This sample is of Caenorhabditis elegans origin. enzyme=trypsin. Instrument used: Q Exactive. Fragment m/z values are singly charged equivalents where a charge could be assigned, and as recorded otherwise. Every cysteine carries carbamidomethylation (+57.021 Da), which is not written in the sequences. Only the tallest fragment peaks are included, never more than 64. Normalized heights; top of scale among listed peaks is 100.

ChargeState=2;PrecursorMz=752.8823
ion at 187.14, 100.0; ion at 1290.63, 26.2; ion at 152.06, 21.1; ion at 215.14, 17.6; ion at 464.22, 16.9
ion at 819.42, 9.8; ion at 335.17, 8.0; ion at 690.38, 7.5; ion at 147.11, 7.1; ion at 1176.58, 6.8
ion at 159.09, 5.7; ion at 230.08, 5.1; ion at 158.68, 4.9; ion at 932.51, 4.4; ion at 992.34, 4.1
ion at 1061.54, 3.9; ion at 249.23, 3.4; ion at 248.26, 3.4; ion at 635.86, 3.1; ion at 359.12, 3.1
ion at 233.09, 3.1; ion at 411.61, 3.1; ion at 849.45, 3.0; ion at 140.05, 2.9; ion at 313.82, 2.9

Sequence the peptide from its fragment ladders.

The precursor's neutral mass is 1503.750 Da, given m/z 752.8823 and charge 2+.

Series: y; read from: C-terminus; start: water plus a proton (19.018):
y1 147.11: +128.09 = K
y3 335.17: +188.06 = maybe G + M, or S + T; order not shown
y4 464.22: +129.05 = E
y6 690.38: +226.16 = a mass that would fit L/I + L/I
y7 819.42: +129.04 = E
y8 932.51: +113.09 = L/I
y9 1061.54: +129.03 = E
y10 1176.58: +115.04 = D
y11 1290.63: +114.05 = N
Last y -> MH+ (whole peptide): 214.13 = maybe L/I + T; order not shown

These singly charged ions give only part of the sequence: (214.13 Da)NDELE(226.16 Da)E(188.06 Da)K. Each L may be isoleucine.

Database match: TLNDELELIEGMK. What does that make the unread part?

TL accounts for the 214.13 gap (calc. 214.132).
LI accounts for the 226.16 gap (calc. 226.168).
GM accounts for the 188.06 gap (calc. 188.062).
Whole peptide: calculated 1503.749 Da, measured 1503.750.

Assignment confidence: firm, 99%
Fragment matches: y1 at 147.11 | a2 at 187.14 | b2 at 215.14 | internal-ND at 230.08 | y3 at 335.17 | internal-NDE at 359.12 | y4 at 464.22 | y6 at 690.38 | y7 at 819.42 | y8 at 932.51 | y9 at 1061.54 | y10 at 1176.58 | y11 at 1290.63